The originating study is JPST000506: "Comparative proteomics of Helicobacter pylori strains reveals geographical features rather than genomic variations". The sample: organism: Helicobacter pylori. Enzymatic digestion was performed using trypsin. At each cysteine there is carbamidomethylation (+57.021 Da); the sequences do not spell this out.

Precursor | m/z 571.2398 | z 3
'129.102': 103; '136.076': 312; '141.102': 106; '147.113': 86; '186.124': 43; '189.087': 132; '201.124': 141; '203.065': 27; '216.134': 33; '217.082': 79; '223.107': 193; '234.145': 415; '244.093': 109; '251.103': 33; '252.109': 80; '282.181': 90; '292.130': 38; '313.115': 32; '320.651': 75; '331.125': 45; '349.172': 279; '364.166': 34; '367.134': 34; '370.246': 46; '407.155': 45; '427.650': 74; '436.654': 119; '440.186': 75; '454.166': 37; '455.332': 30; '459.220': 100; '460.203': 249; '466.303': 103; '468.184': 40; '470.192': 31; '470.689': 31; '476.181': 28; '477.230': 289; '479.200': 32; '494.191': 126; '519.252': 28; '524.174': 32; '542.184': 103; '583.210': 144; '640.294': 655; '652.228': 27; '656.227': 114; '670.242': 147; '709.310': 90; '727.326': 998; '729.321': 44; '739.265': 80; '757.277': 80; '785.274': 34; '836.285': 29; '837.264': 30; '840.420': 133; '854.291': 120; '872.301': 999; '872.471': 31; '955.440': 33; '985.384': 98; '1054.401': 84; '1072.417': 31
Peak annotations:
129.102  y1-H2O
136.076  Imm-Y
147.113  y1
189.087  a2
201.124  int(LS)
203.065  int(DS)
216.134  y2-H2O
217.082  b2
223.107  int(SY-CO)
234.145  y2
244.093  int(EN)
251.103  int(SY)
252.109  int(NH)
292.130  int(YQ)
313.115  b3-H2O
320.651  y5 2+
331.125  b3
349.172  y3
364.166  y6 2+
367.134  int(NHD)
407.155  int(YQD)
427.650  b8-H2O 2+
436.654  b8 2+
440.186  a4
454.166  int(NHDS)
459.220  y4-H2O
460.203  y4-NH3
468.184  b4
477.230  y4
494.191  int(SYQD)
583.210  b5
640.294  y5
652.228  b6-H2O
670.242  b6
709.310  y6-H2O
727.326  y6
739.265  b7-H2O
757.277  b7
854.291  b8-H2O
872.301  b8
955.440  y8
985.384  b9
1054.401  b10-H2O
1072.417  b10
Hits:
#1 SENHDSSDLSYQDSK [0.99]
Mods: none
Monoisotopic mass: 1710.6969 Da
Precursor error: +0.4 ppm
Explained intensity: 86%
Backbone bonds with an ion: 13 of 14
Precursor neutral mass: 1710.698 Da